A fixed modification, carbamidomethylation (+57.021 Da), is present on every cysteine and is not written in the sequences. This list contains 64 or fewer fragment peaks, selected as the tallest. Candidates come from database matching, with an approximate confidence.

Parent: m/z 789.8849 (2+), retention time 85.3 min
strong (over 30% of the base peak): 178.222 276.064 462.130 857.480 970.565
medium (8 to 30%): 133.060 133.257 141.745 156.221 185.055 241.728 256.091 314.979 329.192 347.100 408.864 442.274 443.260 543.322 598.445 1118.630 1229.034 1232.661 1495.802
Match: DCADFLNSLTLGPR (0.99)
Modified residues: only the fixed ones
Elemental formula: C67H107N19O23S
Mass error: +2.8 ppm
Matched intensity: 49%
Bond coverage: 8 of 13
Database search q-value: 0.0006
From protein: UvrABC system protein A (uvrA, A0QYW4)
Precursor neutral mass: 1577.755 Da
Peptide ends: one end was not made by the enzyme
Marked peaks: y8+ 857.480; y9+ 970.565; b2+ 276.064; b4+ 462.130; y5+ 543.322; y11+ 1232.661; y3+ 329.192; b3+ 347.100; y4+ 442.274

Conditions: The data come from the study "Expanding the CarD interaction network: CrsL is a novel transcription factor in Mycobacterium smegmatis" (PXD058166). organism=Mycolicibacterium smegmatis. Conditions of this sample: material: cells; genotype: CarD-FLAG; treatment: anhydrotetracycline induction; dose: 1 ng/mL anhydrotetracycline; time: exponential phase (6 h); medium: Middlebrook 7H9 with 0.2% glycerol and 0.05% Tween 80; extract: anti-FLAG immunoprecipitation eluate. Enzyme used for proteolysis: trypsin. Precursors were fragmented using HCD; instrument: Orbitrap Fusion Lumos.